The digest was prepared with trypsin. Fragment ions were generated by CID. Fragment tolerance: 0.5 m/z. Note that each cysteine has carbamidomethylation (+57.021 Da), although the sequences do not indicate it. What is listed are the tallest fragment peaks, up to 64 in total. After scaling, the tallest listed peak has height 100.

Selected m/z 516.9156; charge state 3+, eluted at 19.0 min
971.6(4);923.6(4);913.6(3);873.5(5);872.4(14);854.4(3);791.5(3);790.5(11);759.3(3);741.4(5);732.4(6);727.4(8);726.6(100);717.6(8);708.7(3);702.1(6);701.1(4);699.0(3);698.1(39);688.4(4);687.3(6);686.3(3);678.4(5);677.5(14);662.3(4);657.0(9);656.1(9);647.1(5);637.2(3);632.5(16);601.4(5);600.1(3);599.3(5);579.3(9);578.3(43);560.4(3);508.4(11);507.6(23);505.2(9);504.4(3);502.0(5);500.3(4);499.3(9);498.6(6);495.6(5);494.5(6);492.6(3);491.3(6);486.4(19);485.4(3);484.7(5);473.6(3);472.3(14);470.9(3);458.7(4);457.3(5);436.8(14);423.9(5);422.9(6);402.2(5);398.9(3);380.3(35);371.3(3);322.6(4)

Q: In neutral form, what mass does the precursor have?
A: Computed: 1547.725 Da. Method: (m/z − 1.00728) × 3.

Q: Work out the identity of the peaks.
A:
491.3  y4
578.3  y5
677.5  y6
790.5  y7
632.5  y11++
698.1  y12++
726.6  y13++
759.3  b7
380.3  b7++
872.4  b8
436.8  b8++
971.6  b9
486.4  b9++
854.4  b8-H2O
579.3  y5 M+1
678.4  y6 M+1
791.5  y7 M+1
873.5  b8 M+1

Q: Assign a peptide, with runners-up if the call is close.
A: PGMSRDDLVSTNEK
Match probability: 0.99

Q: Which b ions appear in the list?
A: b7, b8 and b9.

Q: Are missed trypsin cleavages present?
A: 1, after R5.

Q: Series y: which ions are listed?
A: y4, y5, y6, y7, y11, y12 and y13.

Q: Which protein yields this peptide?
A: Malate dehydrogenase (mdh, P49814), residues 89 to 102.